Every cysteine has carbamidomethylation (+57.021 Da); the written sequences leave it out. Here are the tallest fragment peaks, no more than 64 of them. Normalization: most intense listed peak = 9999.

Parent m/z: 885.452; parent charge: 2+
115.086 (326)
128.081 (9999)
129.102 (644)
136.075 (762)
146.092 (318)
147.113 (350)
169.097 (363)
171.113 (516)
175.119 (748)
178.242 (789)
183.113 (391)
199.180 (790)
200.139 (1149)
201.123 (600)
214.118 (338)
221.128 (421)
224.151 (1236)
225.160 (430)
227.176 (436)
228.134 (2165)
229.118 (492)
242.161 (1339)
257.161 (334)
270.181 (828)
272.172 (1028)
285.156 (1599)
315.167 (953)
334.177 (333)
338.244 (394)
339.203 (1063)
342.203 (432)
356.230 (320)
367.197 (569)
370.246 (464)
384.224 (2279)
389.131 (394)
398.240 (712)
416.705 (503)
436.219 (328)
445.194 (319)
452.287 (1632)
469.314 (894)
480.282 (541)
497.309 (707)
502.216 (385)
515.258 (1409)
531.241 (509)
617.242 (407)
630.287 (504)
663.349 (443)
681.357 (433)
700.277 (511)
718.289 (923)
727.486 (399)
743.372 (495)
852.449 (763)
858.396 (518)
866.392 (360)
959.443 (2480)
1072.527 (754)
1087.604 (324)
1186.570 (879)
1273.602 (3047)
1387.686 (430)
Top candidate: VGLNISNITDIDGADPR [near certain, 99%]
Molecular formula: C74H124N22O28 | Explained intensity: 40% | Cleavages seen: 12 of 16 | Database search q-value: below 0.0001 | Order not shown by the fragments: V1-L3, G13-D15
Identified fragments: 1273.602 [y12], 959.443 [y9], 384.224 [b4], 285.156 [internal GLN], 515.258 [y5], 272.172 [y2], 315.167 [internal NIS], 469.314 [a5], 1186.570 [y11], 270.181 [b3], 1072.527 [y10], 175.119 [y1], 398.240 [internal GLNI], 497.309 [b5], 129.102 [a2], 367.197 [b4-NH3], 480.282 [b5-NH3], 858.396 [y8], 630.287 [y6], 743.372 [y7], 681.357 [b7-NH3], 356.230 [a4], 445.194 [internal TDID]

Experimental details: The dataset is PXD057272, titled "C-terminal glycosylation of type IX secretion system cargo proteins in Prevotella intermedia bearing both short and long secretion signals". In terms of species, the sample is from Prevotella intermedia ATCC 25611 = DSM 20706. Sample conditions: strain: ATCC 25611; medium: brain-heart infusion and tryptic soy broth with hemin, vitamin K and cysteine; time: 24 h growth. Proteins were cut into peptides with trypsin. The instrument was Orbitrap Fusion Lumos.